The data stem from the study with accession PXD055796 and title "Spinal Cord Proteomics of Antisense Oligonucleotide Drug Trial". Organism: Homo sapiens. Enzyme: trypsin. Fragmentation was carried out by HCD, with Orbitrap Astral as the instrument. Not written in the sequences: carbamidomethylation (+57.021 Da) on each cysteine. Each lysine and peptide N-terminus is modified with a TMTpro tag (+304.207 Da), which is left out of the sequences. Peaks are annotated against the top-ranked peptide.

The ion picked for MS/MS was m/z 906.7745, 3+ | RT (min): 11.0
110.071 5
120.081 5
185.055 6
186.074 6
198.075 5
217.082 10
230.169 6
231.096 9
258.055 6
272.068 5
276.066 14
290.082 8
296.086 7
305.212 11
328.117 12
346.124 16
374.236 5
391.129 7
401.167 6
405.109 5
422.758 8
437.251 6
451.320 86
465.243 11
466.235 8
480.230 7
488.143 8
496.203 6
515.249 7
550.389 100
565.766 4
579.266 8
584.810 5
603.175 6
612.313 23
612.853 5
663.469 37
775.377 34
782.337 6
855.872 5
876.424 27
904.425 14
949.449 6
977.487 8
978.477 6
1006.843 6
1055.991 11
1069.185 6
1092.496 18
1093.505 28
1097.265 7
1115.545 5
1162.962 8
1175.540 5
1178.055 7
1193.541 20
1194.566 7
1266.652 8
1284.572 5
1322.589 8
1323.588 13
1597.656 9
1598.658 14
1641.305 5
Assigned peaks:
| m/z | ion |
|---|---|
| 451.320 | y1 +K |
| 550.389 | y2 +V |
| 663.469 | y3 +I |
| 465.243 | b1 +C |
| 612.313 | b2 +F |
| 775.377 | b3 +Y |
| 876.424 | b4 +T |
| 1092.496 | b6 +TD |
| 1193.541 | b7 +T |
| 1322.589 | b8 +E |
| 1597.656 | b10 +CD |
| 1175.540 | b7-H2O |
| 437.251 | a1 |
| 217.082 | internal TD |
| 231.096 | internal TE |
| 272.068 | internal EC-H2O |
| 276.066 | internal CD |
| 290.082 | internal EC |
| 328.117 | internal DTE-H2O |
| 346.124 | internal DTE |
| 391.129 | internal TEC |
| 405.109 | internal ECD |
| 120.081 | F immonium |
| 305.212 | whole tag |
| 1598.658 | b10 isotope |
Peptide matches:
1. CFYTTDTECDLTDEIVK (almost certain)
Formula: C105[13C]14H186N22[15N]4O41S2; Calculated monoisotopic mass: 2717.3061 Da; Precursor error: -1.6 ppm; Backbone bonds with an ion: 11 of 16; Protein's organism: Homo sapiens; Precursor neutral mass: 2717.302 Da; Order not fixed by the main ion series: T5-D6, C9-D10, L11-E14